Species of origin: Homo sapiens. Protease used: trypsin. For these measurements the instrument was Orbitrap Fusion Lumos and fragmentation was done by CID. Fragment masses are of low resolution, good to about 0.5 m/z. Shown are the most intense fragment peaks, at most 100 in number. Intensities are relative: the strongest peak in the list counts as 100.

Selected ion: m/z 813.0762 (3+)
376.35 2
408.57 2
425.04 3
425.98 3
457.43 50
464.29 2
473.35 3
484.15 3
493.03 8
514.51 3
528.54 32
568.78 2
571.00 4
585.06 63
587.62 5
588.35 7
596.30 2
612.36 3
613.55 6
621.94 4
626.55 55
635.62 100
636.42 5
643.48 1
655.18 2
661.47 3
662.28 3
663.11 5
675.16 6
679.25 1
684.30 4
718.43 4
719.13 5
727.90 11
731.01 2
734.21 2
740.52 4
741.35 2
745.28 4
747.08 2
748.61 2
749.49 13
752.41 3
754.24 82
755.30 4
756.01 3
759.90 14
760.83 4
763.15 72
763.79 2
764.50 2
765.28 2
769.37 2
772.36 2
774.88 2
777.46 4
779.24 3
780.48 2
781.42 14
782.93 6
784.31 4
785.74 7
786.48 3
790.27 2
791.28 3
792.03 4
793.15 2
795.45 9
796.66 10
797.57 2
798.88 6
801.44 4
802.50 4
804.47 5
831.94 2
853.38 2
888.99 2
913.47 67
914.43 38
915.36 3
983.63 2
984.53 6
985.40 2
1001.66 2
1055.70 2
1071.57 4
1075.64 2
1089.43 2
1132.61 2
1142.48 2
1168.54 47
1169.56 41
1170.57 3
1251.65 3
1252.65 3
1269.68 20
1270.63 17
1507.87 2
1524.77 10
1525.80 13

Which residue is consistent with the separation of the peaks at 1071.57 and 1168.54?
Gap: 96.97 | Match: proline (P) | Residue mass: 97.05

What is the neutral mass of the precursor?
Neutral mass: 2436.207 Da; formula: (m/z − 1.00728) × 3.

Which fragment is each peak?
662.28 → y5
913.47 → y8
457.43 → y8 2+
1071.57 → y10
1168.54 → y11
756.01 → y15 2+
596.30 → b4
528.54 → b9 2+
1524.77 → b14
763.15 → b14 2+
1001.66 → b19 2+
493.03 → b8 2+ or y9 2+
585.06 → y11 2+ or b10 2+
626.55 → b11-H2O 2+ or y12-H2O 2+
635.62 → b11 2+ or y12 2+
1269.68 → b11 or y12
914.43 → y8 M+1
1169.56 → y11 M+1

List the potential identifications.
[TMT6plex]-AHASPFSGALTPSAPPGPEM[Oxidation]NR
ID confidence: near certain

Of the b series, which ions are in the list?
b4, b9, b14 and b19.

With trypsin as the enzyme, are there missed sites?
No.

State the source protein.
Protein transport protein Sec16A (SEC16A, O15027), residues 119 to 140.